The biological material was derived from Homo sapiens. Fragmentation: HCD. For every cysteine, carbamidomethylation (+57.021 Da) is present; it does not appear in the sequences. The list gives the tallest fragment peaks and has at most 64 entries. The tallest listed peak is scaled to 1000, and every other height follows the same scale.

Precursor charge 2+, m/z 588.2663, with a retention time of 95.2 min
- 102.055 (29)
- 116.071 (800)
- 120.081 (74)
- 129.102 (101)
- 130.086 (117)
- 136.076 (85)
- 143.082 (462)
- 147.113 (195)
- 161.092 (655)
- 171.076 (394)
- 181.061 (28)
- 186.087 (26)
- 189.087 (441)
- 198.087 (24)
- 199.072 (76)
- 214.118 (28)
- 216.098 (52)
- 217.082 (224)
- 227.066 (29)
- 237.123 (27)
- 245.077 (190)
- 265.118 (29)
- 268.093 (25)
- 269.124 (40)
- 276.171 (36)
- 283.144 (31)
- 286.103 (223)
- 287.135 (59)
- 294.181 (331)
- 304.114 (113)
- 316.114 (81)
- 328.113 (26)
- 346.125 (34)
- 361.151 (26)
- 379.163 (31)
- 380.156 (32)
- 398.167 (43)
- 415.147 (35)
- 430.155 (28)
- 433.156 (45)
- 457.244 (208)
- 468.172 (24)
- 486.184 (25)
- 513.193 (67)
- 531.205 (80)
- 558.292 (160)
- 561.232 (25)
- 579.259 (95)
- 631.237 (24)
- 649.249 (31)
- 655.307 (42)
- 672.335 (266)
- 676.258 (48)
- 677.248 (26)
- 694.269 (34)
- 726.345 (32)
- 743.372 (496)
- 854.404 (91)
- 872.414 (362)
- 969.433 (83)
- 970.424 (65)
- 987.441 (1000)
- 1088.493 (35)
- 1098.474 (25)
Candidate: STDEANTYFK - 0.99
Modified residues: none; Calculated mass: 1174.5142 Da; Mass error: +3.2 ppm; Intensity explained: 79%; Bonds covered: 9 of 9; Taxon: Homo sapiens
Fragment ions: 102.055 (imm. E), 120.081 (imm. F), 129.102 (y1-H2O), 130.086 (y1-NH3), 136.076 (imm. Y), 147.113 (y1), 161.092 (a2), 171.076 (b2-H2O), 186.087 (internal AN), 189.087 (b2), 198.087 (internal NT-H2O), 199.072 (internal TD-H2O), 216.098 (internal NT), 217.082 (internal TD), 227.066 (internal DE-H2O), 237.123 (internal TY-CO), 245.077 (internal DE), 265.118 (internal TY), 269.124 (internal ANT-H2O), 276.171 (y2-H2O), 286.103 (b3-H2O), 287.135 (internal ANT), 294.181 (y2), 304.114 (b3), 316.114 (internal DEA), 328.113 (internal TDE-H2O), 346.125 (internal TDE), 361.151 (internal NTY-H2O), 379.163 (internal NTY), 415.147 (b4-H2O), 430.155 (internal DEAN), 433.156 (b4), 457.244 (y3), 486.184 (b5-H2O), 558.292 (y4), 579.259 (parent-H2O++), 655.307 (y5-NH3), 672.335 (y5), 726.345 (y6-NH3), 743.372 (y6), 854.404 (y7-H2O), 872.414 (y7), 969.433 (y8-H2O), 970.424 (y8-NH3), 987.441 (y8), 1088.493 (y9)